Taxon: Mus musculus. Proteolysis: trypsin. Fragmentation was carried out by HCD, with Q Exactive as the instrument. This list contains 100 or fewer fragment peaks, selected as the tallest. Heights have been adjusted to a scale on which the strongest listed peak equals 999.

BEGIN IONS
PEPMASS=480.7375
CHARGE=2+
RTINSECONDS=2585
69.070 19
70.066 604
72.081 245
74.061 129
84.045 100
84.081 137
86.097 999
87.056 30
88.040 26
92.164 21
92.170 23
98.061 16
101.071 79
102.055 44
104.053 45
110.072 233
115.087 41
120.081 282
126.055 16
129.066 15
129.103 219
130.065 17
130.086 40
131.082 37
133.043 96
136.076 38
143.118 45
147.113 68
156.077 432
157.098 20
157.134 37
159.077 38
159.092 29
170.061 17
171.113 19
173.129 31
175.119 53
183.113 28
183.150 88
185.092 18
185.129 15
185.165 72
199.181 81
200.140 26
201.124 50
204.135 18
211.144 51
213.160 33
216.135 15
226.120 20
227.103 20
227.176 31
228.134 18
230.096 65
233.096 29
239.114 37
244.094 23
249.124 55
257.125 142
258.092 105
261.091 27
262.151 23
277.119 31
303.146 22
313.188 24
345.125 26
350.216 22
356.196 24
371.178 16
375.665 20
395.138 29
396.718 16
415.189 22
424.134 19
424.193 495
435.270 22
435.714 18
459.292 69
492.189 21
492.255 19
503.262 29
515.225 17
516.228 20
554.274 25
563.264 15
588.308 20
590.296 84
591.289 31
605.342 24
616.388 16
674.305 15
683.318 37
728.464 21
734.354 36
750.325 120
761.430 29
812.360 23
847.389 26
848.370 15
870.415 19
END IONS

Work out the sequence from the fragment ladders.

Precursor m/z = 480.7375, charge = 2+, neutral mass = 959.460 Da.

From the C-terminus, the y series, with water plus one proton (19.018) as its origin:
y1 156.077: +137.059 = H
y2 257.125: +101.048 = T
y3 356.196: +99.071 = V
y4 503.262: +147.066 = F
y5 590.296: +87.034 = S
y6 750.325: +160.029 = C(+57.02)
Difference between MH+ and the last y ion: 210.14 = a gap consistent with L/I + P

b fragments, read from the N-terminus, starting with one proton (1.007):
b2 211.144: +210.137 = a gap consistent with L/I + P
b3 371.178: +160.034 = C(+57.02)

Reading, N- to C-terminus: [gap 210.137]C(cam)SFVTH (unresolved stretches are given as masses).

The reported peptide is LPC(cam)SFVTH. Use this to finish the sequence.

LP accounts for the 210.137 gap (calc. 210.137).
The peptide's calculated mass is 959.453 Da.

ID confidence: 99%
Ion assignments:
m/z 70.066: imm(P)
m/z 72.081: imm(V)
m/z 74.061: imm(T)
m/z 86.097: imm(L/I)
m/z 110.072: imm(H)
m/z 120.081: imm(F)
m/z 133.043: imm(C(cam))
m/z 156.077: y1
m/z 173.129: internal-VT-CO
m/z 183.113: internal-VT-H2O
m/z 183.150: a2
m/z 201.124: internal-VT
m/z 211.144: b2
m/z 230.096: internal-PC(cam)-CO
m/z 239.114: y2-H2O
m/z 257.125: y2
m/z 258.092: internal-PC(cam)
m/z 345.125: internal-PC(cam)S
m/z 356.196: y3
m/z 371.178: b3
m/z 375.665: y6²⁺
m/z 395.138: internal-C(cam)SF
m/z 415.189: y7-H2O²⁺
m/z 424.193: y7²⁺
m/z 492.189: internal-PC(cam)SF
m/z 503.262: y4
m/z 590.296: y5
m/z 750.325: y6